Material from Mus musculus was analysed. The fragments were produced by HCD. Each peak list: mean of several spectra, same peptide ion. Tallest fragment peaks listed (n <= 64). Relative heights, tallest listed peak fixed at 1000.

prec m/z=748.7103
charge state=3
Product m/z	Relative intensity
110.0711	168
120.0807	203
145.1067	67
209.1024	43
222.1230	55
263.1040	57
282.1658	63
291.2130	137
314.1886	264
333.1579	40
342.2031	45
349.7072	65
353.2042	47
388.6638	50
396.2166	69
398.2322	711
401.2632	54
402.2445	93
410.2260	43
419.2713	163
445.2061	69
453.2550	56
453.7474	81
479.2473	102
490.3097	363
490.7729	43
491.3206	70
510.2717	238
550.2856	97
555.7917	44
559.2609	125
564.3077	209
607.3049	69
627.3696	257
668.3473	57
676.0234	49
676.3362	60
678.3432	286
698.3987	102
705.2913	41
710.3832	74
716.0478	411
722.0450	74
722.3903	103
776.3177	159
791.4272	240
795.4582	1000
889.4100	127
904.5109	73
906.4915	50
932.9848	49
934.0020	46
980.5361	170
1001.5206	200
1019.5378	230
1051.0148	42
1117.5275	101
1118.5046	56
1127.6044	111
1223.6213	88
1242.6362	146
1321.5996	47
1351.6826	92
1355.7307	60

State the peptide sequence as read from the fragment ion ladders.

With a charge of 3+, the precursor at m/z 748.7103 amounts to 2243.109 Da as a neutral molecule.

y ions, from the C-terminus, starting at water plus a proton (19.018):
y1 291.2130: +272.1952 = K(+144.10)
y2 419.2713: +128.0583 = Q
y3 490.3097: +71.0384 = A
y4 627.3696: +137.0599 = H
y5 698.3987: +71.0291 = A
y6 795.4582: +97.0595 = P
y8 980.5361: +185.0779 = tentatively A + N, or G + Q, order unknown
y9 1127.6044: +147.0683 = F
y10 1242.6362: +115.0318 = D
y11 1355.7307: +113.0945 = L/I
The gap from the last y ion to the whole peptide (MH+) is 888.39, which corresponds to residues left unassigned

b series, N-terminal end first, starting from the mass of a proton (1.007):
b1 282.1658: +281.1585 = H with the terminal +144.10
b2 353.2042: +71.0384 = A
b3 410.2260: +57.0218 = G
b(n) 705.2913: +295.0653 = residues left unassigned
b(n) 776.3177: +71.0264 = A
b(n) 889.4100: +113.0923 = L/I
b(n) 1117.5275: +228.1175 = tentatively D + L/I, or E + V, order unknown
b(n) 1321.5996: +204.0721 = tentatively C + T, or F + G, or G + M(+15.99), order unknown

Across the two ladders, b 1321.5996 to the complement of y 980.5361: 57.01 = G
Across the two ladders, b 1321.5996 to the complement of y 795.4582: 128.07 = Q

The steps fix [+144.1021]-HAG{295.0653}ALLDFGQPAHAQK[+144.1021], where a mass stands for residues that they leave open. L is written for L/I.

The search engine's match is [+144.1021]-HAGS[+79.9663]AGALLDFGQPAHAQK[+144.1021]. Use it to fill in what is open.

- S[+79.9663]AG: calculated 295.057, observed 295.0653
The peptide's calculated mass is 2243.109 Da.

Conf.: 99%
Marked peaks: 291.2130 = y(1) | 419.2713 = y(2) | 490.3097 = y(3) | 627.3696 = y(4) | 314.1886 = y(4) 2+ | 698.3987 = y(5) | 349.7072 = y(5) 2+ | 795.4582 = y(6) | 398.2322 = y(6) 2+ | 980.5361 = y(8) | 490.7729 = y(8) 2+ | 1127.6044 = y(9) | 564.3077 = y(9) 2+ | 1242.6362 = y(10) | 1355.7307 = y(11) | 282.1658 = b(1) | 353.2042 = b(2) | 410.2260 = b(3) | 705.2913 = b(6) | 776.3177 = b(7) | 388.6638 = b(7) 2+ | 889.4100 = b(8) | 445.2061 = b(8) 2+ | 1117.5275 = b(10) | 559.2609 = b(10) 2+ | 1321.5996 = b(12) | 401.2632 = y(2)-H2O | 402.2445 = y(2)-NH3 | 906.4915 = y(7)-NH3 | 453.7474 = y(7)-NH3 2+ | 555.7917 = y(9)-NH3 2+ | 932.9848 = y(18)-H3PO4 2+ | 479.2473 = b(4)-H3PO4 | 550.2856 = b(5)-H3PO4 | 607.3049 = b(6)-H3PO4 | 791.4272 = b(8)-H3PO4 | 396.2166 = b(8)-H3PO4 2+ | 904.5109 = b(9)-H3PO4 | 1019.5378 = b(10)-H3PO4 | 510.2717 = b(10)-H3PO4 2+ | 1223.6213 = b(12)-H3PO4 | 1351.6826 = b(13)-H3PO4 | 676.3362 = b(13)-H3PO4 2+ | 716.0478 = prec-H3PO4 3+ | 209.1024 = internal AH | 263.1040 = internal DF | 333.1579 = internal FGQ | 342.2031 = internal LLD | 110.0711 = imm. H | 120.0807 = imm. F | 145.1067 = intact tag | 491.3206 = y(3) 13C